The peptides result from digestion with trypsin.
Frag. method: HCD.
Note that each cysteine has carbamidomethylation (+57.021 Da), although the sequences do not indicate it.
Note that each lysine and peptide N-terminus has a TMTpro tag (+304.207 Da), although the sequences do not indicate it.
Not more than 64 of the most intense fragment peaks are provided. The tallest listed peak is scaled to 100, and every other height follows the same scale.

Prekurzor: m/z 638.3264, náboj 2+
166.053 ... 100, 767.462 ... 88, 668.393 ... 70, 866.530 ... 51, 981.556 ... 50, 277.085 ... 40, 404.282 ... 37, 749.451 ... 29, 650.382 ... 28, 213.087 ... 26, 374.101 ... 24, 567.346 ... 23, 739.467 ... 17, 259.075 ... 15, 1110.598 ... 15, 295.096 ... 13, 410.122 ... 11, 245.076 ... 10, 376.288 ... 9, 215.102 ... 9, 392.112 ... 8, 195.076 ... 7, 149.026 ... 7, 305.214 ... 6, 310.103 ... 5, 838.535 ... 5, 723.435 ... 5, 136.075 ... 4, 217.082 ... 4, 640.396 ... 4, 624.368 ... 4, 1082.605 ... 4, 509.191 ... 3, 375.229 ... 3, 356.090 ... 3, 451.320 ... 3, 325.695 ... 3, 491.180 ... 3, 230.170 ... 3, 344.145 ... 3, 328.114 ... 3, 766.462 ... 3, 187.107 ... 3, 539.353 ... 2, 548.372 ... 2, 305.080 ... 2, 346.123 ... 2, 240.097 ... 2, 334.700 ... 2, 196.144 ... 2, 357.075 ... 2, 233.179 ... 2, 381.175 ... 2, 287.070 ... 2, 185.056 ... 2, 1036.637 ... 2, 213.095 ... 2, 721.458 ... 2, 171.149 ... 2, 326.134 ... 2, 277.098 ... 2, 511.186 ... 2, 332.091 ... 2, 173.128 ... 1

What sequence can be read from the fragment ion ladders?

A neutral mass of 1274.638 Da follows from the precursor at m/z 638.3264 with charge 2+.

The y series is read from the C-terminus and starts from water plus a proton (19.018):
y1 166.053: +147.035 = M(+15.99)
y2 295.096: +129.043 = E
y3 410.122: +115.026 = D
y4 509.191: +99.069 = V
From the last y ion to the intact peptide (MH+): 766.45 = residues left unassigned

The b ions, taken from the N-terminus, build up from a proton (1.007):
b1 404.282: +403.275 = V with the terminal +304.21
b2 567.346: +163.064 = Y
b3 668.393: +101.047 = T
b4 767.462: +99.069 = V
b5 866.530: +99.068 = V
b6 981.556: +115.026 = D
b7 1110.598: +129.042 = E
Mass difference, last b ion to MH+ minus H2O: 147.04 = M(+15.99)

The matched peptide is VYTVVDEM[Oxidation], calculated mass 1274.639 Da.

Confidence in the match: 99%
Marked peaks: {"166.05": "y1", "295.10": "y2", "410.12": "y3", "509.19": "y4", "404.28": "b1", "567.35": "b2", "668.39": "b3", "767.46": "b4", "866.53": "b5", "981.56": "b6", "1110.60": "b7", "277.09": "y2-H2O", "346.12": "y3-CH4SO", "392.11": "y3-H2O", "491.18": "y4-H2O", "650.38": "b3-H2O", "749.45": "b4-H2O", "376.29": "a1", "539.35": "a2", "640.40": "a3", "739.47": "a4", "838.54": "a5", "1082.61": "a7", "187.11": "int(VD-CO)", "215.10": "int(VD)", "217.08": "int(DE-CO)", "245.08": "int(DE)", "326.13": "int(VDE-H2O)", "344.15": "int(VDE)", "136.08": "Y immonium", "305.21": "intact tag"}